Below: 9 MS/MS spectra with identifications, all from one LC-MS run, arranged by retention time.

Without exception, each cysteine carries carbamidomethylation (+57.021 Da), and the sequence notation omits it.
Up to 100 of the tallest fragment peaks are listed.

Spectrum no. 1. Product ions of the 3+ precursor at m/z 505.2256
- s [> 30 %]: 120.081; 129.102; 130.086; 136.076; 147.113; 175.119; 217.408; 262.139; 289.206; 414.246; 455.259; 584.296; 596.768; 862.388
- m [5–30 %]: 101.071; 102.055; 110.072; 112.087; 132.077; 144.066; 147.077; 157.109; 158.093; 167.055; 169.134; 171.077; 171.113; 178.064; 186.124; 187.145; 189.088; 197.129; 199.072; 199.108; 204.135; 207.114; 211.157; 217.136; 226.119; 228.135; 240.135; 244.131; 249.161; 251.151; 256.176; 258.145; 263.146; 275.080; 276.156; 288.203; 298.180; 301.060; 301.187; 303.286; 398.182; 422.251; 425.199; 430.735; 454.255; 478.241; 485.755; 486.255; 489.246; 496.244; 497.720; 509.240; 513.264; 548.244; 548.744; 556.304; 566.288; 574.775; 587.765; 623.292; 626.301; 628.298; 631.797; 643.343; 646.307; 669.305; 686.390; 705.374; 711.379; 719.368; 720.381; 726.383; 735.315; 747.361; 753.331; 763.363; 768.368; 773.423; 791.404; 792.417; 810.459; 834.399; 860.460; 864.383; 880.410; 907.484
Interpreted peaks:
  175.119 y1
  489.246 y4
  626.301 y5
  763.363 y6
  834.399 y7
  497.720 y8++
  548.244 y9++
  596.768 y10++
  398.182 y10+++
  157.109 y1-H2O
  158.093 y1-NH3
  587.765 y10-H2O++
  147.077 a2
  101.071 immonium Q
  102.055 immonium E
  110.072 immonium H
  112.087 immonium R-NH3
  120.081 immonium F
  548.744 y9++ isotope
Best hit: SSFPTCAHHGQER (confidence 0.99)
Theoretical neutral mass: 1512.6528 Da
Protein match: E3 ubiquitin-protein ligase HECW2 (HECW2, Q9P2P5)
Protein's organism: Homo sapiens

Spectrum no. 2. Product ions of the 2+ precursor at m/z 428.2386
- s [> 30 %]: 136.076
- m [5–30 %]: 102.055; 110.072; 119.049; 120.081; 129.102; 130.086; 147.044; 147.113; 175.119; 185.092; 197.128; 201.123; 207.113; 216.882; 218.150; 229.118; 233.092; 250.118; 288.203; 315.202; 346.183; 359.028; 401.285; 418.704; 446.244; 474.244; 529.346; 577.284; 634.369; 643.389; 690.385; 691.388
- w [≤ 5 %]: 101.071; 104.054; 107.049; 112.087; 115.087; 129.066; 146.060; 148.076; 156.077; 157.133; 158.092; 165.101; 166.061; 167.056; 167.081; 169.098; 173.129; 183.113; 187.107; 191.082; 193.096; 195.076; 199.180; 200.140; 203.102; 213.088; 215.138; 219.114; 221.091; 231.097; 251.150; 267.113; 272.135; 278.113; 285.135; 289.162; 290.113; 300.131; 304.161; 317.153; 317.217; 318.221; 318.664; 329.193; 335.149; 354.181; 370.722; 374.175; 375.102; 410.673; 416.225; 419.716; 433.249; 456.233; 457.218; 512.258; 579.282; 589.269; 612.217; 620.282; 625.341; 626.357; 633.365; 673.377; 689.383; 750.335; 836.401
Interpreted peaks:
  175.119 y1
  288.203 y2
  401.285 y3
  529.346 y4
  643.389 y5
  370.722 y6++
  213.088 b2
  158.092 y1-NH3
  626.357 y5-NH3
  195.076 b2-H2O
  185.092 a2
  101.071 immonium Q
  112.087 immonium R-NH3
Best hit: DPNQLIR (confidence 0.90)
Theoretical neutral mass: 854.4610 Da

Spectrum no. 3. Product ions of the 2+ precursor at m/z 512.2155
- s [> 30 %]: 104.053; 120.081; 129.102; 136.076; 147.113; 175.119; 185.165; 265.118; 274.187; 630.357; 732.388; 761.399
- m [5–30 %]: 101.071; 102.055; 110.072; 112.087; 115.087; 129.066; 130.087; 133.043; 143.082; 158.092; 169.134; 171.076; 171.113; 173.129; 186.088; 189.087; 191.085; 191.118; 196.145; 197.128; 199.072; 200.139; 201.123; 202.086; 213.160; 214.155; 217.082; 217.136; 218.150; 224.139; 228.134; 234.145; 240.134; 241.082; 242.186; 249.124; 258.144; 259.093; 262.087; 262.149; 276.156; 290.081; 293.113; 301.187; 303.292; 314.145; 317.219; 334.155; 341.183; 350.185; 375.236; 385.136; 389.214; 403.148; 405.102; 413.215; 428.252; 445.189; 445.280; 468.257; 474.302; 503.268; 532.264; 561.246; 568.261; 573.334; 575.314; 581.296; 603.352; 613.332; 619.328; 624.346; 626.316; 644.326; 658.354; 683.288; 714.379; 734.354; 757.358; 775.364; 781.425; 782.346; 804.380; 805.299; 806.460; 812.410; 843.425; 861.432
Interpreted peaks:
  175.119 y1
  274.187 y2
  389.214 y3
  619.328 y5
  734.354 y6
  290.081 b2
  405.102 b3
  158.092 y1-NH3
  133.043 a1
  262.087 a2
  102.055 immonium E
  104.053 immonium M
  112.087 immonium R-NH3
Best hit: CEDMVDVR (confidence 0.90)
Theoretical neutral mass: 1022.4161 Da
Protein match: SEC14 domain and spectrin repeat-containing protein 1 (SESTD1, Q86VW0)
Protein's organism: Homo sapiens
Likely interfering peptide: LKEGDTMMGQQVAK, charge 3, m/z 512.59; its peaks: y1 147.113, y2 218.150, b2 242.186, y3 317.219, b4 428.252, y4 445.280, y5 573.334, y6 630.357, b6 644.326, y7 761.399, b7 775.364

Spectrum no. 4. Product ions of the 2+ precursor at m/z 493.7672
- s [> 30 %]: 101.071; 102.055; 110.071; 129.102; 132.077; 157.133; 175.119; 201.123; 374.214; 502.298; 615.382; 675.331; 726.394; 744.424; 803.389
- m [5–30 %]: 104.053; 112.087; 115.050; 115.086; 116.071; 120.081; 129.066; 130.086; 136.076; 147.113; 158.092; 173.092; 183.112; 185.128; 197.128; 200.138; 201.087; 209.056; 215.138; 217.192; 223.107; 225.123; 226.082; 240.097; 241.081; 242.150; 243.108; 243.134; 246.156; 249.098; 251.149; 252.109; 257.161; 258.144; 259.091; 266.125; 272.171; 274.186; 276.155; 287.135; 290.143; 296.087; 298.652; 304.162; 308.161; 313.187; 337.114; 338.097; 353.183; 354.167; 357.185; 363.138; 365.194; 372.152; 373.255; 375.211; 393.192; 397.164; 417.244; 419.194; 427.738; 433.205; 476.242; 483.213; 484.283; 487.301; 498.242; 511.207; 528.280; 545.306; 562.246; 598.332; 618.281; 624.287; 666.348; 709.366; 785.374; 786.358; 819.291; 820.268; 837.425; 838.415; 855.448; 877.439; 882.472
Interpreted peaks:
  175.119 y1
  274.186 y2
  373.255 y3
  502.298 y4
  615.382 y5
  744.424 y6
  243.108 b2
  372.152 b3
  158.092 y1-NH3
  257.161 y2-NH3
  484.283 y4-H2O
  855.448 y7-NH3
  427.738 y7-H2O++
  226.082 b2-NH3
  101.071 immonium Q
  102.055 immonium E
  112.087 immonium R-NH3
Best hit: NQELEVVR (confidence 0.99)
Theoretical neutral mass: 985.5193 Da
Protein match: Dynactin subunit 1 (DCTN1, Q14203)
Protein's organism: Homo sapiens

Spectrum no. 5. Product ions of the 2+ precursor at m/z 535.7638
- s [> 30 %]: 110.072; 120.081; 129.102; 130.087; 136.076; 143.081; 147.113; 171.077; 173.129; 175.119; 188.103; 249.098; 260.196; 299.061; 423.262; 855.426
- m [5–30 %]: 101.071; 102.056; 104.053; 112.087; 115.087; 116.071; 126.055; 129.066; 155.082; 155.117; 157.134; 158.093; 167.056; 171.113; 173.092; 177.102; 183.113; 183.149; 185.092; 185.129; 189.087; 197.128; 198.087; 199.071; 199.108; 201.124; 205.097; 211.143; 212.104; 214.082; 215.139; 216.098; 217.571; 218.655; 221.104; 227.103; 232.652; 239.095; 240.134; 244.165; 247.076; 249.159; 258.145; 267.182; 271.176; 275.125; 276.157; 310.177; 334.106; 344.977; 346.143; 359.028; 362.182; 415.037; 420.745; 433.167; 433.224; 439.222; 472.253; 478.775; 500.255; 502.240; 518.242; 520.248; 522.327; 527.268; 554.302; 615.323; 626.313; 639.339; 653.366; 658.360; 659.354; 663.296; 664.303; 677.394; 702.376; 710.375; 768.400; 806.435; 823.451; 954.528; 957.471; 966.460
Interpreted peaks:
  147.113 y1
  260.196 y2
  423.262 y3
  522.327 y4
  653.366 y5
  768.400 y6
  855.426 y7
  216.098 b2
  129.102 y1-H2O
  130.087 y1-NH3
  198.087 b2-H2O
  199.071 b2-NH3
  188.103 a2
  334.106 int(SDM)
  346.143 int(DMV)
  104.053 immonium M
  136.076 immonium Y
Best hit: NTSDMVYLK (confidence 0.99)
Theoretical neutral mass: 1069.5114 Da
Protein match: Disks large homolog 3 (DLG3, Q92796)
Protein's organism: Homo sapiens

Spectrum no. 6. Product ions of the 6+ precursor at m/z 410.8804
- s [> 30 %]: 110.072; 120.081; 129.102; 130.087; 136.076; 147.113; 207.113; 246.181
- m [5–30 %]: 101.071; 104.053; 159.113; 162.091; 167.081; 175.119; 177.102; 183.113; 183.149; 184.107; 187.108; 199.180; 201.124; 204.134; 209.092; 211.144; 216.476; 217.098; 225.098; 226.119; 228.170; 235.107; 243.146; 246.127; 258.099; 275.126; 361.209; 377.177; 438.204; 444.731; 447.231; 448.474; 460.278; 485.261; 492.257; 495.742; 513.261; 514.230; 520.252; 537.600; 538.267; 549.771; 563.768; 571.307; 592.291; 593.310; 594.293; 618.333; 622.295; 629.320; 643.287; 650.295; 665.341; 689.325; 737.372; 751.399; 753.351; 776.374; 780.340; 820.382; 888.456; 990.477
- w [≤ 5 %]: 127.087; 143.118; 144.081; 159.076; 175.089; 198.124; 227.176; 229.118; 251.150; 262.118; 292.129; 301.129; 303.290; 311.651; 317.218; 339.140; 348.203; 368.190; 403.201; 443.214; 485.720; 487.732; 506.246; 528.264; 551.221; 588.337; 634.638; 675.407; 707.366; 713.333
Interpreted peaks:
  147.113 y1
  246.181 y2
  361.209 y3
  460.278 y4
  588.337 y5
  751.399 y6
  888.456 y7
  444.731 y7++
  513.261 y8++
  618.333 y10++
  187.108 b2
  563.768 b11++
  129.102 y1-H2O
  130.087 y1-NH3
  228.170 y2-H2O
  571.307 y5-NH3
  159.113 a2
  183.149 int(PI-CO)
  207.113 int(SF-CO)
  211.144 int(PI)
  217.098 int(SF-H2O)
  225.098 int(SH)
  235.107 int(SF)
  243.146 int(NK)
  251.150 int(IH)
  262.118 int(FN)
  275.126 int(HH)
  292.129 int(YQ)
  301.129 int(HY)
  339.140 int(SHGG)
  348.203 int(PIH)
  485.261 int(PIHH)
  551.221 int(PDSHGG)
  101.071 immonium Q
  110.072 immonium H
  120.081 immonium F
  136.076 immonium Y
Best hit: VSFNKPDSHGGVPIHHYQVDVK (confidence 0.99)
Theoretical neutral mass: 2459.2346 Da
Protein match: Neural cell adhesion molecule 2 (NCAM2, O15394)
Protein's organism: Homo sapiens

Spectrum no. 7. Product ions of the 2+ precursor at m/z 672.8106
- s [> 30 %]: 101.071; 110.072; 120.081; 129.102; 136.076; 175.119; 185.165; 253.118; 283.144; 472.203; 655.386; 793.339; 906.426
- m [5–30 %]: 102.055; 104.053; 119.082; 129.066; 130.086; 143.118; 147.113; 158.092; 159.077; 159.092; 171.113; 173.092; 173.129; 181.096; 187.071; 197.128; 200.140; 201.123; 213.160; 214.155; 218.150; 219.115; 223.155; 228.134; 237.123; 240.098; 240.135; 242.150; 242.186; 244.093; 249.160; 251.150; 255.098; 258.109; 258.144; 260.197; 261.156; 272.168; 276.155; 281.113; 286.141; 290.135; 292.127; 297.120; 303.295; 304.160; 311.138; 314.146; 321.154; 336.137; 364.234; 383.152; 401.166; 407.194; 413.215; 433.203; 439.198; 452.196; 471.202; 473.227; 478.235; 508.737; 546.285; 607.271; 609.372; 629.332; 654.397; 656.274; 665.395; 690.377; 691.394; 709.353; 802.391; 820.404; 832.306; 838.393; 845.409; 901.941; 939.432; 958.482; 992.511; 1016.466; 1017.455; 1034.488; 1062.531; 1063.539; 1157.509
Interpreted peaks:
  147.113 y1
  276.155 y2
  407.194 y3
  478.235 y4
  607.271 y5
  793.339 y7
  906.426 y8
  1034.488 y9
  311.138 b2
  439.198 b3
  129.102 y1-H2O
  130.086 y1-NH3
  258.144 y2-H2O
  1016.466 y9-H2O
  1017.455 y9-NH3
  508.737 y9-H2O++
  283.144 a2
  101.071 immonium Q
  102.055 immonium E
  104.053 immonium M
  120.081 immonium F
  136.076 immonium Y
Best hit: FYQLGEEAMEK (confidence 0.99)
Theoretical neutral mass: 1343.6068 Da
Protein match: Potassium voltage-gated channel subfamily A member 3 (KCNA3, P22001)
Protein's organism: Homo sapiens

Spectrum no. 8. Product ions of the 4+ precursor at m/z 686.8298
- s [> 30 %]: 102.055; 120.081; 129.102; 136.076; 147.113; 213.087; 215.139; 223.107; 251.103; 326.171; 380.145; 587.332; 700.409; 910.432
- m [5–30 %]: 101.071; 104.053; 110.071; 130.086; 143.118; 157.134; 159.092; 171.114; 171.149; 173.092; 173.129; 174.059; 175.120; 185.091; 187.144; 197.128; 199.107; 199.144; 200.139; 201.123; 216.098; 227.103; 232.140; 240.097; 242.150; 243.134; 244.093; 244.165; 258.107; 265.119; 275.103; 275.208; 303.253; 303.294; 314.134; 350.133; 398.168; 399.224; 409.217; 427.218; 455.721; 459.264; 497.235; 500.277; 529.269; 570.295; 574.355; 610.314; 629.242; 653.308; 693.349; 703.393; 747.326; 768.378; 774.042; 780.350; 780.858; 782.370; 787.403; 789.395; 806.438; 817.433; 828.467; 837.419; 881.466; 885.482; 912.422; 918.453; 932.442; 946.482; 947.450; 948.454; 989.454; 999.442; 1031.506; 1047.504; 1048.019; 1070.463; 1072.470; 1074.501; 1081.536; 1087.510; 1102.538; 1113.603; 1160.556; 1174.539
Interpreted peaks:
  175.120 y1
  232.140 y2
  459.264 y4
  587.332 y5
  700.409 y6
  1113.603 y10
  199.144 b2
  570.295 y5-NH3
  171.149 a2
  101.071 immonium Q
  102.055 immonium E
  110.071 immonium H
  136.076 immonium Y
Best hit: VVNDDCTHEADVYIENGIIQQVGR (confidence 0.90)
Theoretical neutral mass: 2743.2872 Da
Protein match: Dihydropyrimidinase-related protein 5 (DPYSL5, Q9BPU6)
Protein's organism: Homo sapiens

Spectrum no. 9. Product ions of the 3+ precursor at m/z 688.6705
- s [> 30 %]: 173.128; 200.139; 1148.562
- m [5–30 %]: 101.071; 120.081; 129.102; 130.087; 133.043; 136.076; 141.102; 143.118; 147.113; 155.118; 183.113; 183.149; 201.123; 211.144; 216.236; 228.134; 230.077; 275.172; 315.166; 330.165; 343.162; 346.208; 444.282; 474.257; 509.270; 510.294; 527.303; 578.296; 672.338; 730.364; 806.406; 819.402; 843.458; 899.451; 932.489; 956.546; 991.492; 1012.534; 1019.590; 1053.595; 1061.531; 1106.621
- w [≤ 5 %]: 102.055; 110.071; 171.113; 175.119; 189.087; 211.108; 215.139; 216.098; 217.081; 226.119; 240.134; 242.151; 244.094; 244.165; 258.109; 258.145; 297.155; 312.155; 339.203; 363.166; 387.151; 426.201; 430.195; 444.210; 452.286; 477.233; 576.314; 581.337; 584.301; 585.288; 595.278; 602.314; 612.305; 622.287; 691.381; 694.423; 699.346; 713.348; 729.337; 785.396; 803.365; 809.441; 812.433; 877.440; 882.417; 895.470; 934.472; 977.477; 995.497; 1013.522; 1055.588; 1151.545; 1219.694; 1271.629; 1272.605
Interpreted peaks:
  147.113 y1
  578.296 y6
  691.381 y7
  806.406 y8
  877.440 y9
  934.472 y10
  991.492 y11
  211.144 b2
  339.203 b4
  452.286 b5
  699.346 b7
  812.433 b8
  129.102 y1-H2O
  130.087 y1-NH3
  200.139 y2-H2O
  201.123 y2-NH3
  895.470 b9-H2O
  183.149 a2
  133.043 immonium C(cam)
Best hit: LPGAICSLTCGGADIGTAMAK (confidence 0.90)
Theoretical neutral mass: 2062.9850 Da
Protein match: Alpha-aminoadipic semialdehyde dehydrogenase (ALDH7A1, P49419)
Protein's organism: Homo sapiens
Likely interfering peptide: NISELFYYAQK, charge 2, m/z 688.35; its peaks: b2 228.134, y2 275.172, b3 315.166, y3 346.208, b4 444.210, y4 509.270, y5 672.338, y6 819.402, y7 932.489, y8 1061.531, y9 1148.562

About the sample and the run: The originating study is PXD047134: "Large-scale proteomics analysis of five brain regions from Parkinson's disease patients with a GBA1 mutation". Sample source (organism): Homo sapiens. Recorded for this sample: material: brain tissue; clinical group: idiopathic Parkinson's disease. Enzyme used for proteolysis: trypsin. Mass spectrometer: Q Exactive HF. Fragmentation method: HCD.